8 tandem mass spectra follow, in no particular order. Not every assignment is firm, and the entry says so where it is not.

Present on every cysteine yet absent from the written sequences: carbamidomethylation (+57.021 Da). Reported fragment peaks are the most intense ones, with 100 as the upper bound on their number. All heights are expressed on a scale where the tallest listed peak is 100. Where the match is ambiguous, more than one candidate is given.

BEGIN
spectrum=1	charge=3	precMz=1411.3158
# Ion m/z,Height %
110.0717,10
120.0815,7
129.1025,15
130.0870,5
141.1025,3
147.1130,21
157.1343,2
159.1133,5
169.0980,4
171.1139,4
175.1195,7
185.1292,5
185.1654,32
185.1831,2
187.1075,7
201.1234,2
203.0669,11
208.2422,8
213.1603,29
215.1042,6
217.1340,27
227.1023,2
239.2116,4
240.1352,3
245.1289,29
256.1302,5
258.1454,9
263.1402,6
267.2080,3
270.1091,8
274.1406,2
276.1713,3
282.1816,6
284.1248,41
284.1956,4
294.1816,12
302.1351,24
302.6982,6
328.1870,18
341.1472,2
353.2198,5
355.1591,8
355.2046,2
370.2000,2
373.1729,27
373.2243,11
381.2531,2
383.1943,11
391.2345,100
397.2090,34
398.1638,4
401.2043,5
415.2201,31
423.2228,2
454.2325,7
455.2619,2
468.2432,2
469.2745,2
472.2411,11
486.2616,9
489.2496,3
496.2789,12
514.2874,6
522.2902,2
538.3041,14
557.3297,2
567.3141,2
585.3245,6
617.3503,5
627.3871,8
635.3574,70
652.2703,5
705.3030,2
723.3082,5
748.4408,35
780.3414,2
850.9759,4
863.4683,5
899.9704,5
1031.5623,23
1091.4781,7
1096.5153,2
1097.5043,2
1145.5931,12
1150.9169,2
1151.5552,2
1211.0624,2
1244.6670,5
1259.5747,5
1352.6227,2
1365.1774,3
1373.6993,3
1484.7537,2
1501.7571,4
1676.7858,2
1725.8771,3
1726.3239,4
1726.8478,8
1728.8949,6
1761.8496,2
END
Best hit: no peptide assigned

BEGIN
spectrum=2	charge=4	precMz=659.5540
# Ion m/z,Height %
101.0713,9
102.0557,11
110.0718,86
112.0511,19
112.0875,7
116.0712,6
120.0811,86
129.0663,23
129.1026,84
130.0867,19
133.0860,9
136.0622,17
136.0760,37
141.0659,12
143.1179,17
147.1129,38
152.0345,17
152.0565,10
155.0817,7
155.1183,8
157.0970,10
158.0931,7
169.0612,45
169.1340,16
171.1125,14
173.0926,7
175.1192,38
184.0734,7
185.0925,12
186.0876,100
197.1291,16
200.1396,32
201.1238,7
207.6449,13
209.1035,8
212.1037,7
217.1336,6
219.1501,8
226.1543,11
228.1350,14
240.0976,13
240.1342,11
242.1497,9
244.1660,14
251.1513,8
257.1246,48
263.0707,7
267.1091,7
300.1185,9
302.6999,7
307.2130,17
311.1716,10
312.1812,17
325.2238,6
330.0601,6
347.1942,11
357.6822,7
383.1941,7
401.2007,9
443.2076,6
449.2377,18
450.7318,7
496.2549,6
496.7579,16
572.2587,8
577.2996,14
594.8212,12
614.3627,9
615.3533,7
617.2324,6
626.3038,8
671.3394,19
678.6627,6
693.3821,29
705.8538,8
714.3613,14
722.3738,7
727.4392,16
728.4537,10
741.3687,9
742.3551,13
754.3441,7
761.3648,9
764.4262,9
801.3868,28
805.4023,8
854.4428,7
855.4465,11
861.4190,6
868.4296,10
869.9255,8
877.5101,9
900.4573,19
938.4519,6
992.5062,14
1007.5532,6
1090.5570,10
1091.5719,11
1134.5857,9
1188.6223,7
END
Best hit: none found

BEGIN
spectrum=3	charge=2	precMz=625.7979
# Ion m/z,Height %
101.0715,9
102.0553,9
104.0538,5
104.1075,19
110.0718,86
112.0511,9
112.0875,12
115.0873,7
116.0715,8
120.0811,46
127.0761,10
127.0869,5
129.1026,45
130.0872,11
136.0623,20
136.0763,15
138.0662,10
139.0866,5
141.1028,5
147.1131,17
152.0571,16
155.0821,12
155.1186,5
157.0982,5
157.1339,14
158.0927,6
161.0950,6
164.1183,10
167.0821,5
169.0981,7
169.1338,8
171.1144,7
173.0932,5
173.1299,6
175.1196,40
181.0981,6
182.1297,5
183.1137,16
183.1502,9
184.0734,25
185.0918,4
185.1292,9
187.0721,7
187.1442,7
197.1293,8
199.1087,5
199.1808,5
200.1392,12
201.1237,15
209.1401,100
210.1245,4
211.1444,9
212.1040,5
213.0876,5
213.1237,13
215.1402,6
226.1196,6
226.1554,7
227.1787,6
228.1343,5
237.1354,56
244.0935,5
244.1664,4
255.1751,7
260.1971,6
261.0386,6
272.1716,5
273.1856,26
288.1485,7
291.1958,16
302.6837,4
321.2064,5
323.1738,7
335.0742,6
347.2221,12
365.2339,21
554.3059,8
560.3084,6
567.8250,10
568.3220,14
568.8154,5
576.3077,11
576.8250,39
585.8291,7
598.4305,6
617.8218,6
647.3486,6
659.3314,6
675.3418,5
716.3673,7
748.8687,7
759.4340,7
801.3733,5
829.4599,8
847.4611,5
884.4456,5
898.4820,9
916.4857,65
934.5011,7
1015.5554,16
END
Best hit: HVS(+79.97)LSASNSLR 60% or HVSLS(+79.97)ASNSLR 35%
Same sequence; the site is what is uncertain.
Peak labels, assuming the first: y1+ (175.1196), y5+ (576.3077), y6+ (647.3486), y8+ (847.4611), b2+ (237.1354), y1-NH3+ (158.0927), y7-H2O+ (716.3673), y8-H2O+ (829.4599), y9-H3PO4+ (916.4857), y10-H3PO4+ (1015.5554), a2+ (209.1401), immonium H (110.0718), immonium R-NH3 (112.0875)

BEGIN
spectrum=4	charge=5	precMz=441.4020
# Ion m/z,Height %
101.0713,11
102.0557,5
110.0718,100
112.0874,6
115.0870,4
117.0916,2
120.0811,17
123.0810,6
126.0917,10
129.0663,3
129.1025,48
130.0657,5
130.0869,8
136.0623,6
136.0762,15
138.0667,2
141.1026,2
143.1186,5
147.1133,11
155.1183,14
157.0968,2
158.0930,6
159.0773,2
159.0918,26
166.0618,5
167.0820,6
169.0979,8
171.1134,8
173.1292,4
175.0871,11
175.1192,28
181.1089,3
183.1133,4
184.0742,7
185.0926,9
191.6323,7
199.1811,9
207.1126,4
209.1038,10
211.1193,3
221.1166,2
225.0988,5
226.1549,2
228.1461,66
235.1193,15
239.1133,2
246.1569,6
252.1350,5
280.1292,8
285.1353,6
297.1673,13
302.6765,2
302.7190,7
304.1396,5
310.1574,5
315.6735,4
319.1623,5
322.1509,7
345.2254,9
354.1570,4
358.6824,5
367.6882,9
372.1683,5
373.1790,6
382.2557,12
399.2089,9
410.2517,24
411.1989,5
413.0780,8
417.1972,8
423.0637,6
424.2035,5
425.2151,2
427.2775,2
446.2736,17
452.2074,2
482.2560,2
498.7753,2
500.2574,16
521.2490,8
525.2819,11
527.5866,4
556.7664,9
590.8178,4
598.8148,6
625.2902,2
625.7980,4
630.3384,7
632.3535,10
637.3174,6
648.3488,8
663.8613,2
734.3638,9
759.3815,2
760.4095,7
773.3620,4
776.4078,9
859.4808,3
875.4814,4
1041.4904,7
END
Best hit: RAS(+79.97)LDPSFHAGYSPHTHSR 95%
Mods: phosphorylation on S3 | Intensity explained: 55%
Peak labels: y1+ (175.1192), y3+ (399.2089), y4+ (500.2574), y5+ (637.3174), y5++ (319.1623), y6+ (734.3638), y6++ (367.6882), y7++ (411.1989), y9+ (1041.4904), y9++ (521.2490), y10++ (556.7664), y11++ (625.2902), y11+++ (417.1972), y14+++ (527.5866), b2+ (228.1461), y1-NH3+ (158.0930), y4-H2O+ (482.2560), y5-H2O++ (310.1574), y6-H2O++ (358.6824), b2-NH3+ (211.1193), b3-H3PO4+ (297.1673), b4-H3PO4+ (410.2517), b5-H3PO4+ (525.2819), int. AG-CO (101.0713), int. AG (129.0663), int. PS-CO (157.0968), int. PS-H2O (167.0820), int. HA-CO (181.1089), int. PS (185.0926), int. HA (209.1038), int. HS (225.0988), int. PH (235.1193), int. HT (239.1133), int. FH (285.1353), int. SPH-H2O (304.1396), int. SPH (322.1509), int. SFH-H2O (354.1570), int. SFH (372.1683), immonium H (110.0718), immonium R-NH3 (112.0874), immonium F (120.0811), immonium Y (136.0762), y11++ M+1 (625.7980)

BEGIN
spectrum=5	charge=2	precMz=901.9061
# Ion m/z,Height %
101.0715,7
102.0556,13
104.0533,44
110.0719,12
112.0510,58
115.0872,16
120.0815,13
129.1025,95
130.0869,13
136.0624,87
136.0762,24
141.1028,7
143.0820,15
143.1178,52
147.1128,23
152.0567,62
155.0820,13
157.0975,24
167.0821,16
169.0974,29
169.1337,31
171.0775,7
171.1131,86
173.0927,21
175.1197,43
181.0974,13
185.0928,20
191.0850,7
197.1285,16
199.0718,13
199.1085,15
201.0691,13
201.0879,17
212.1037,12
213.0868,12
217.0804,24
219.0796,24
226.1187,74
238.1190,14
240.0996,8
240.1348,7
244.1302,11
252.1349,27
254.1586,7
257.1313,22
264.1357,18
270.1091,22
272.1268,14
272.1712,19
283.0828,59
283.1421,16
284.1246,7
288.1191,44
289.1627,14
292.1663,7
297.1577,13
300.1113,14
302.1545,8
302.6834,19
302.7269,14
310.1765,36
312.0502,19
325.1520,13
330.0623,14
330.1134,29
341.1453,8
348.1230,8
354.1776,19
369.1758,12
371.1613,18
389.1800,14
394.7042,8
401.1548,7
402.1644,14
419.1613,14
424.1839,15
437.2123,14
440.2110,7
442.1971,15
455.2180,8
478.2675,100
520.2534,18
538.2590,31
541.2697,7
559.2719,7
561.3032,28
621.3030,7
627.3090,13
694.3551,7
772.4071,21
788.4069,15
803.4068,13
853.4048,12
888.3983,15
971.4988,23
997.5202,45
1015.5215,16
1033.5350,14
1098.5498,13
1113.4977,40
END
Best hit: AVMSEATPQGATT(+79.97)PAYK 95%
Mods: phosphorylation on T13 | Intensity explained: 34%
Peak labels: y1+ (147.1128), y2+ (310.1765), y4+ (478.2675), y10+ (1113.4977), b2+ (171.1131), b3+ (302.1545), y1-H2O+ (129.1025), y1-NH3+ (130.0869), y2-H2O+ (292.1663), y5-H3PO4+ (561.3032), y10-H3PO4+ (1015.5215), a2+ (143.1178), int. SEA-H2O (270.1091), int. PQG (283.1421), int. SEA (288.1191), int. MSE-H2O (330.1134), int. MSE (348.1230), int. PQGA (354.1776), int. MSEA (419.1613), immonium Q (101.0715), immonium E (102.0556), immonium M (104.0533), immonium Y (136.0762)

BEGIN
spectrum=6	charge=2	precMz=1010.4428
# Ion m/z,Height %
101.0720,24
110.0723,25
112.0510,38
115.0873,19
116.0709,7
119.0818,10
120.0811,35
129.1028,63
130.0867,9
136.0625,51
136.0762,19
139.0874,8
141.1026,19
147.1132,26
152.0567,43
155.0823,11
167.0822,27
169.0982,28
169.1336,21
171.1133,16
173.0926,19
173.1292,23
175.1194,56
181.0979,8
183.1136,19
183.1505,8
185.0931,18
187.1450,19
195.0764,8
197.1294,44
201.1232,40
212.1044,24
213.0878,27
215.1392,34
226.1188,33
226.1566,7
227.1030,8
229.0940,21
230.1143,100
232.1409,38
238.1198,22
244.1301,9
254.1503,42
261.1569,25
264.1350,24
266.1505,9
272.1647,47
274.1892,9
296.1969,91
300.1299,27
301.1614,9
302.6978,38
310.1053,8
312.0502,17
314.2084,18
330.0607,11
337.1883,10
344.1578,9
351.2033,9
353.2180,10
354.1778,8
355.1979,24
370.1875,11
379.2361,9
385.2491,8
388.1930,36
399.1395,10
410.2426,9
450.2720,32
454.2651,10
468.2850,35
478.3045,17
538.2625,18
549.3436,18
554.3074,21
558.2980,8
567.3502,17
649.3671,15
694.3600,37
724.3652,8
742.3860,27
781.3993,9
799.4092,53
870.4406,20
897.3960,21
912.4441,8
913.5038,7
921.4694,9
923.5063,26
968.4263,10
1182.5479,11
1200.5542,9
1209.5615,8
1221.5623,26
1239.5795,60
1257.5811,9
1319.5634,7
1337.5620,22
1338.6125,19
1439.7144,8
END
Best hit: LTVAT(+79.97)VGGGSEAGPSGLSS(+79.97)GR 90% or LTVATVGGGS(+79.97)EAGPSGLSS(+79.97)GR 10%
Same sequence; the site is what is uncertain.
Mods: phosphorylation on T5 and phosphorylation on S19 | Intensity explained: 32%
Peak labels, assuming the first: y1+ (175.1194), y2+ (232.1409), y3+ (399.1395), y10+ (968.4263), b2+ (215.1392), b3+ (314.2084), b4+ (385.2491), y3-H3PO4+ (301.1614), y4-H3PO4+ (388.1930), y6-H3PO4+ (558.2980), y8-H3PO4+ (742.3860), y9-H3PO4+ (799.4092), y10-H3PO4+ (870.4406), y14-H3PO4+ (1200.5542), y15-H3PO4+ (1257.5811), y15-H2O+ (1337.5620), b2-H2O+ (197.1294), b3-H2O+ (296.1969), b5-H3PO4+ (468.2850), b6-H3PO4+ (567.3502), a2+ (187.1450), int. AGP (226.1188), int. TVA-H2O (254.1503), int. TVA (272.1647), int. PSGL (355.1979)

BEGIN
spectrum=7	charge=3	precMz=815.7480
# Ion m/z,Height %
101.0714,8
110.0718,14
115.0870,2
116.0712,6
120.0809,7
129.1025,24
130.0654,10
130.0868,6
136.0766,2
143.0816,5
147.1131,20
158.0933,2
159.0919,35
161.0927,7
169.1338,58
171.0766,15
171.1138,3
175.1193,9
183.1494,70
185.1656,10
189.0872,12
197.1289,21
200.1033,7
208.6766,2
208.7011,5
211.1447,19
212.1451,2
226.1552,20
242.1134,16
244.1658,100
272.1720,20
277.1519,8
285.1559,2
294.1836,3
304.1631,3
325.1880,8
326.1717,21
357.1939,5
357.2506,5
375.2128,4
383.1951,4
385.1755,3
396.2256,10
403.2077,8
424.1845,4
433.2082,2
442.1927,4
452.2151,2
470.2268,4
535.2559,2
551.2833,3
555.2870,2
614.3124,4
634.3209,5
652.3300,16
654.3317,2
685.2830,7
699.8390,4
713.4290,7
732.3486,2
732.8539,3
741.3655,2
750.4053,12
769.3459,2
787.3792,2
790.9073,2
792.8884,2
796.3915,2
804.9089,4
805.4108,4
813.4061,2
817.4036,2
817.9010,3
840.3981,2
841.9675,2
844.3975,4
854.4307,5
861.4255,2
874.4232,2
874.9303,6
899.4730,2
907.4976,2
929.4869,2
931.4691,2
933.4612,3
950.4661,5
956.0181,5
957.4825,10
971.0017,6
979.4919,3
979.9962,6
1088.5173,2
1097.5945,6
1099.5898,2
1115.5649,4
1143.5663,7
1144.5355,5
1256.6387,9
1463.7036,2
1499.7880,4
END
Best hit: PVPIDGSVT(+79.97)PPAHPTADGLWIPK 85% or PVPIDGS(+79.97)VTPPAHPTADGLWIPK 10%
Same sequence; the site is what is uncertain.
Mods: phosphorylation on T9 | Intensity explained: 49%
Peak labels, assuming the first: y1+ (147.1131), y2+ (244.1658), y3+ (357.2506), y4++ (272.1720), y6+ (713.4290), y8+ (899.4730), y10+ (1097.5945), y14+ (1499.7880), y14++ (750.4053), b2+ (197.1289), b3+ (294.1836), y1-H2O+ (129.1025), y1-NH3+ (130.0868), y2-H2O+ (226.1552), y19-H3PO4++ (971.0017), b17-H3PO4++ (817.9010), a2+ (169.1338), int. PID (326.1717), int. GLW (357.1939), int. PIDG (383.1951), int. PTAD (385.1755), int. PPAH (403.2077), int. PTADG (442.1927), int. PIDGS (470.2268), immonium H (110.0718), immonium W (159.0919)

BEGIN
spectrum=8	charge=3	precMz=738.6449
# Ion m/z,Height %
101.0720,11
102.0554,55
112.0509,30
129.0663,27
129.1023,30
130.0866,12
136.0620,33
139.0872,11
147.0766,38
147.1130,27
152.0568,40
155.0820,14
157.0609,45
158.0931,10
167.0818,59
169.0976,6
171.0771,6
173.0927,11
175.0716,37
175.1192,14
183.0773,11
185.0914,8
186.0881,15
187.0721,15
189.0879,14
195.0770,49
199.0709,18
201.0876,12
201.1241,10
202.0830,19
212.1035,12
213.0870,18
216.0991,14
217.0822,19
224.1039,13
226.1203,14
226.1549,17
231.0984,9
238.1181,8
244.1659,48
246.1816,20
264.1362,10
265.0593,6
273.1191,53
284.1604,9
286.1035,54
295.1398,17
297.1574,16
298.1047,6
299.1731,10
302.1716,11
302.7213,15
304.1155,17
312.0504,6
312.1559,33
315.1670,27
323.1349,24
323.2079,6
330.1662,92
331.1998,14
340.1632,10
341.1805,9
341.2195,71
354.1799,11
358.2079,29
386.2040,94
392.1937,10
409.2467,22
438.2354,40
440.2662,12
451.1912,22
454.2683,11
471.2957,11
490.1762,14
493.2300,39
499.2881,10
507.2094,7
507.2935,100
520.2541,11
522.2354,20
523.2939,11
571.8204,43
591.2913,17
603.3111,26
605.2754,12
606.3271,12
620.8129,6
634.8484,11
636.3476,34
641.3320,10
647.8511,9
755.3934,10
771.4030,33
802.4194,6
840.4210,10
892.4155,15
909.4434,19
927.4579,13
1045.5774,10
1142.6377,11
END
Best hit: no reliable match

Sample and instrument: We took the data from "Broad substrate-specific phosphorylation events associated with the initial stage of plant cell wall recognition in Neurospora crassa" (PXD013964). Sample organism: Neurospora crassa. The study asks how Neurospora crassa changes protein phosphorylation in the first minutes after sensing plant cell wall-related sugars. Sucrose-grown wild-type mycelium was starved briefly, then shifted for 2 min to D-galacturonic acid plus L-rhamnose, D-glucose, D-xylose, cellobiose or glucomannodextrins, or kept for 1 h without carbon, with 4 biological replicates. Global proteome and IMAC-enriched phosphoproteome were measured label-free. Which instrument? Q Exactive.